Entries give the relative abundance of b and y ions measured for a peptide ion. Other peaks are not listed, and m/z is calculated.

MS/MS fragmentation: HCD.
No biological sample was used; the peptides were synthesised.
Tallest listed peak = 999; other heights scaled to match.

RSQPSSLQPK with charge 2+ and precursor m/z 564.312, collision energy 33
147.113 132 y1+
244.166 716 y2+
372.199 56 b3+
556.284 88 b5+
643.316 200 b6+
756.400 259 b7+
884.458 999 b8+

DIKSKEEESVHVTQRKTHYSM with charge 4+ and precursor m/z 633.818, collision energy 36
150.058 916 y1+
229.118 277 b2+
237.090 999 y2+
357.213 69 b3+
400.154 128 y3+
415.716 48 b7++
444.245 197 b4+
463.235 186 y11+++
480.238 60 b8++
496.258 63 y12+++
523.754 137 b9++
525.268 128 y13+++
537.213 111 y4+
625.819 355 y10++
641.817 95 b11++
691.352 145 b12++
694.349 789 y11++
697.009 156 y17+++
701.383 87 b6+
711.706 146 b18+++
726.020 375 y18+++
743.883 114 y12++
766.061 73 b19+++
768.718 331 y19+++
787.399 314 y13++
851.920 158 y14++
916.441 248 y15++
980.963 182 y16++
1151.563 173 y9+
1250.631 62 y10+

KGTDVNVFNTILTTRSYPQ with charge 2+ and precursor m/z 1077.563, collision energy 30
147.076 106 y1+
186.124 107 b2+
244.129 999 y2+
287.171 119 b3+
402.198 640 b4+
407.193 63 y3+
494.225 15 y4+
501.267 441 b5+
615.310 254 b6+
650.326 135 y5+
714.378 498 b7+
751.373 213 y6+
830.954 80 b15++
852.421 483 y7+
861.446 224 b8+
874.471 73 b16++
934.481 30 y16++
956.002 359 b17++
965.505 541 y8+
975.489 116 b9+
1004.529 71 b18++
1013.516 69 y18++
1076.537 96 b10+
1179.637 331 y10+
1189.621 132 b11+
1293.680 466 y11+
1302.705 85 b12+
1403.753 21 b13+
1440.748 783 y12+
1539.817 196 y13+
1653.859 257 y14+
1752.928 84 y15+
1867.955 26 y16+
1910.997 40 b17+

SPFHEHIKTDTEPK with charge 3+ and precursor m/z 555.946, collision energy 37
147.113 188 y1+
185.092 162 b2+
244.166 999 y2+
332.160 28 b3+
368.164 45 b6++
373.208 8 y3+
409.716 22 y7++
466.258 8 y8++
469.219 52 b4+
474.256 132 y4+
488.754 19 b8++
534.788 32 y9++
589.283 59 y5+
596.791 26 b10++
598.262 100 b5+
599.309 56 y10++
647.315 21 b11++
667.839 179 y11++
690.330 246 y6+
711.836 33 b12++
735.321 158 b6+
741.373 136 y12++
789.899 9 y13++
818.425 176 y7+
848.405 91 b7+
931.509 72 y8+
976.500 8 b8+
1068.568 75 y9+
1197.611 36 y10+

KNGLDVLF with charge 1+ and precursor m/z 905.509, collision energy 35
166.086 59 y1+
243.145 305 b2+
279.170 101 y2+
300.167 167 b3+
413.251 317 b4+
528.278 999 b5+
627.346 764 b6+
740.430 473 b7+
777.414 14 y7+

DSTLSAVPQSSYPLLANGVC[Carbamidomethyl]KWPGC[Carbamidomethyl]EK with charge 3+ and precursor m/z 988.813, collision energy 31
147.113 28 y1+
203.066 32 b2+
276.155 18 y2+
304.114 170 b3+
417.198 113 b4+
436.186 57 y3+
493.208 81 y4+
504.230 95 b5+
575.267 184 b6+
590.260 999 y5+
674.336 102 b7+
776.340 209 y6+
864.932 95 y15++
904.435 66 y7+
946.463 46 y16++
989.979 194 y17++
1033.495 38 y18++
1064.465 118 y8+
1073.511 42 b11+
1146.051 434 y20++
1195.585 31 y21++
1220.555 177 y10+
1334.598 63 y11+
1405.635 105 y12+
1518.719 42 y13+
1728.856 123 y15+

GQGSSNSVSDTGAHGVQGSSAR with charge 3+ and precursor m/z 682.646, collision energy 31
175.119 143 y1+
186.087 449 b2+
243.109 113 b3+
449.728 216 y9++
477.242 137 y5+
513.757 111 y11++
564.281 379 y12++
605.300 202 y6+
621.795 97 y13++
665.311 999 y14++
714.845 456 y15++
758.361 457 y16++
761.390 323 y8+
815.382 444 y17++
858.898 475 y18++
898.449 130 y9+
902.414 202 y19++
930.925 756 y20++